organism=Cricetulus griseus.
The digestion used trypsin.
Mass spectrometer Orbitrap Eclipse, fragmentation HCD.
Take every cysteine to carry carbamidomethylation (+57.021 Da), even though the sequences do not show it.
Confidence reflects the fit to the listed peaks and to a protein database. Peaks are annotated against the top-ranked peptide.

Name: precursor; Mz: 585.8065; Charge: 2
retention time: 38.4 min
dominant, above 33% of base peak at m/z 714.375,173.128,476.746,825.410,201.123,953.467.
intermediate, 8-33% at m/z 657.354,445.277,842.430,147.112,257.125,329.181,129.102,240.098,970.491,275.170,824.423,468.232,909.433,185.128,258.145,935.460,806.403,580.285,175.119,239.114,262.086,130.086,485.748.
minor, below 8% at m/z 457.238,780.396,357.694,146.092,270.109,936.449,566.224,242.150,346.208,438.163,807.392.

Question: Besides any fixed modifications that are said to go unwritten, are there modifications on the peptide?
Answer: No, nothing to report.

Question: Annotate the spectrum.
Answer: [(129.102, "y1-H2O+"), (130.086, "y1-NH3+"), (147.112, "y1+"), (173.128, "a2+"), (201.123, "b2+"), (242.150, "internal-LQ"), (257.125, "internal-QQ"), (258.145, "y2-NH3+"), (270.109, "internal-GPD"), (275.170, "y2+"), (329.181, "b3+"), (357.694, "y7++"), (445.277, "y4+"), (457.238, "b4+"), (476.746, "y9-H2O++"), (485.748, "y9++"), (657.354, "y6+"), (714.375, "y7+"), (824.423, "y8-H2O+"), (825.410, "y8-NH3+"), (842.430, "y8+"), (953.467, "y9-NH3+"), (970.491, "y9+")]

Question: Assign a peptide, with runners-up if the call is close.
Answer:
* SLQQGPDGLQK 99%